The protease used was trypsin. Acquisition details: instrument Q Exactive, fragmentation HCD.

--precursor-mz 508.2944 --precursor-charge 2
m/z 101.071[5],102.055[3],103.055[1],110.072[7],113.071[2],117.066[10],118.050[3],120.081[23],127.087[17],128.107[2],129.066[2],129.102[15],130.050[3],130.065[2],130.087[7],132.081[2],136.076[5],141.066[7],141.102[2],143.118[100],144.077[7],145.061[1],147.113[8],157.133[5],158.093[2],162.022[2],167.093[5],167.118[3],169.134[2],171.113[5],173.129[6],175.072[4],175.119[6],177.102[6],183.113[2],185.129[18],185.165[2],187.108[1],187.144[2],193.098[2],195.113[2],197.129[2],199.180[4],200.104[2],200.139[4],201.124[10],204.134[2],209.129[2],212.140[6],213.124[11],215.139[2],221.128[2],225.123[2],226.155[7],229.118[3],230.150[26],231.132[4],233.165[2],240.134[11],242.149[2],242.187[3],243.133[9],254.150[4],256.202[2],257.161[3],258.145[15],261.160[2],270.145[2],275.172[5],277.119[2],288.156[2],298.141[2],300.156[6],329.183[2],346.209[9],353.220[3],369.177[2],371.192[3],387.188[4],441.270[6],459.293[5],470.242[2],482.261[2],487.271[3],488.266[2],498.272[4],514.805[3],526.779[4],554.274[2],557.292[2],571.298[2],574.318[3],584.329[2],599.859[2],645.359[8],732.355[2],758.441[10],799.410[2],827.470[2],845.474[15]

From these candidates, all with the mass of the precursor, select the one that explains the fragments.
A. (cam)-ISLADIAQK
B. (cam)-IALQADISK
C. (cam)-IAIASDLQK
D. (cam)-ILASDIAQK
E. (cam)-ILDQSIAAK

A fits best.

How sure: 85%
Marked peaks: a1 143.118; y4 2+ 230.150; internal LA 185.129; b2 258.145; y1-H2O 129.102; y8 845.474; b2-H2O 240.134; y7 758.441; internal SL 201.124; y3 346.209; y1 147.113; y6 645.359; y1-NH3 130.087; internal LAD 300.156; internal SL-CO 173.129; y2 275.172; imm. Q 101.071; b1 171.113; y4 459.293; internal LA-CO 157.133; internal SLAD 387.188; internal DI 229.118; y5 574.318; y2-H2O 257.161; b3-H2O 353.220; internal ADIA 371.192; internal AQ 200.104; b5 557.292; internal SL-H2O 183.113; y8-H2O 827.470; y3-NH3 329.183